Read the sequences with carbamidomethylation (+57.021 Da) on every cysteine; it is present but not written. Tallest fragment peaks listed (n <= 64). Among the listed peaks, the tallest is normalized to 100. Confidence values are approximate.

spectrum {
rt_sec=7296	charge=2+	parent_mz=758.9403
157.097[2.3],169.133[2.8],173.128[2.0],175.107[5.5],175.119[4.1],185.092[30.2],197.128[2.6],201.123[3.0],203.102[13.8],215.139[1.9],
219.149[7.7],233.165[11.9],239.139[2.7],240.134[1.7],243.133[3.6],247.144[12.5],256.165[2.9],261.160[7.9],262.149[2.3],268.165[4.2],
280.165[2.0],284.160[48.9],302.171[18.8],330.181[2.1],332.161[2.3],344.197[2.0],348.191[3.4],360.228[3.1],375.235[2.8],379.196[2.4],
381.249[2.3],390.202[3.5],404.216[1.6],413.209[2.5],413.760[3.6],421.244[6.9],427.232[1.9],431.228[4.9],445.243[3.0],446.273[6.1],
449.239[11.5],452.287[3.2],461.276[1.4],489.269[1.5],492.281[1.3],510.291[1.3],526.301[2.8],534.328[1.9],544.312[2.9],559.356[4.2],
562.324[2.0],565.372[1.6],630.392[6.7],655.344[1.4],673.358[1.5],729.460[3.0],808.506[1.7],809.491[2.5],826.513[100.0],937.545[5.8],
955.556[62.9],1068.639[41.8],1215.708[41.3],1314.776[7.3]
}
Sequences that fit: {"TTVFIEPVALALSR": "99%"}
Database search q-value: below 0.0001 | Protein's organism: Ruegeria pomeroyi | Measured neutral mass: 1515.866 Da
Annotated peaks:
- internal PV-CO, 169.13
- internal TV-CO, 173.13
- a2, 175.11
- y1, 175.12
- b2-H2O, 185.09
- internal PV, 197.13
- internal TV, 201.12
- b2, 203.10
- internal IE-CO, 215.14
- internal VF-CO, 219.15
- internal FI-CO, 233.17
- internal IE, 243.13
- internal VF, 247.14
- internal ALA, 256.17
- internal FI, 261.16
- y2, 262.15
- internal PVA, 268.17
- b3-H2O, 284.16
- b3, 302.17
- internal TVF-H2O, 330.18
- internal TVF, 348.19
- internal VFI, 360.23
- y3, 375.24
- internal PVAL, 381.25
- internal FIE, 390.20
- y8²⁺, 413.76
- a4, 421.24
- b4-H2O, 431.23
- y4, 446.27
- b4, 449.24
- internal PVALA, 452.29
- internal TVFI, 461.28
- internal VFIE, 489.27
- a5, 534.33
- b5-H2O, 544.31
- y5, 559.36
- b5, 562.32
- internal PVALAL, 565.37
- y6, 630.39
- b6-H2O, 673.36
- y7, 729.46
- y8-H2O, 808.51
- y8-NH3, 809.49
- y8, 826.51
- y9-H2O, 937.55
- y9, 955.56
- y10, 1068.64
- y11, 1215.71
- y12, 1314.78

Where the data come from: Species listed for the study: Alteromonas macleodii and Ruegeria pomeroyi DSS-3. Recorded for this sample: strain: DSS-3; material: cells; medium: glucose + acetate. Protease used: trypsin. The measurements were made on Orbitrap Fusion.